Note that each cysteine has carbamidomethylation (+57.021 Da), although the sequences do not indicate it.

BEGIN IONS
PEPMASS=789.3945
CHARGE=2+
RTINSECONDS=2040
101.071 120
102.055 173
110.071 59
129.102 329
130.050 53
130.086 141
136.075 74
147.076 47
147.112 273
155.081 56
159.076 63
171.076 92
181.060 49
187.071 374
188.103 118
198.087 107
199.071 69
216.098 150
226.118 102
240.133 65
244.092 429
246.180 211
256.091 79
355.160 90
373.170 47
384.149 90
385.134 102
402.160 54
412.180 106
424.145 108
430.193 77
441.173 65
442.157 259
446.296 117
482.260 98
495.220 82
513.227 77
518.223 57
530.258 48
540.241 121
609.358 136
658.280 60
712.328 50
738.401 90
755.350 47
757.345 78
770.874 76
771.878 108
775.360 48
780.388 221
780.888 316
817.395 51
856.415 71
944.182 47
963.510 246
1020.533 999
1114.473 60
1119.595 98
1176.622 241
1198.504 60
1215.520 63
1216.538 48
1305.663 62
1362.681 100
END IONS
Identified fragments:
147.112  y1+
246.180  y2+
446.296  y4+
609.358  y5+
738.401  y6+
963.510  y8+
482.260  y8++
1020.533  y9+
1119.595  y10+
1176.622  y11+
1305.663  y12+
1362.681  y13+
216.098  b2+
402.160  b4+
712.328  b8+
129.102  y1-H2O+
130.086  y1-NH3+
198.087  b2-H2O+
199.071  b2-NH3+
256.091  b3-NH3+
384.149  b4-H2O+
385.134  b4-NH3+
441.173  b5-H2O+
442.157  b5-NH3+
540.241  b6-H2O+
1114.473  b11-H2O+
1215.520  b12-H2O+
101.071  a1+
188.103  a2+
780.388  precursor-H2O++
155.081  int. GP
159.076  int. GE-CO
187.071  int. GE
226.118  int. PQ
244.092  int. GEG
355.160  int. PQE
412.180  int. GPQE
518.223  int. PQEY
102.055  Imm-E
136.075  Imm-Y
780.888  precursor-H2O++ iso1
Candidate peptides: {"QSGEGVGPQEYTVVK": "firm, 99%"}
PTMs: none
Precursor neutral mass: 1576.774 Da

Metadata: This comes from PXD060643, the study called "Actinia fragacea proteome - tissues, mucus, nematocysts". Derived from Actinia fragacea. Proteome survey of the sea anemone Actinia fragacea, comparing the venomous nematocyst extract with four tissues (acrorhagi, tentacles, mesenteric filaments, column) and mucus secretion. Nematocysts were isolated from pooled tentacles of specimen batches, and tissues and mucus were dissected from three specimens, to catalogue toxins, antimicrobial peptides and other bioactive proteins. The sample: material: nematocysts; extract: SDT buffer protein extract, trypsin digest. Protease used: trypsin. Instrument of acquisition: Q Exactive HF.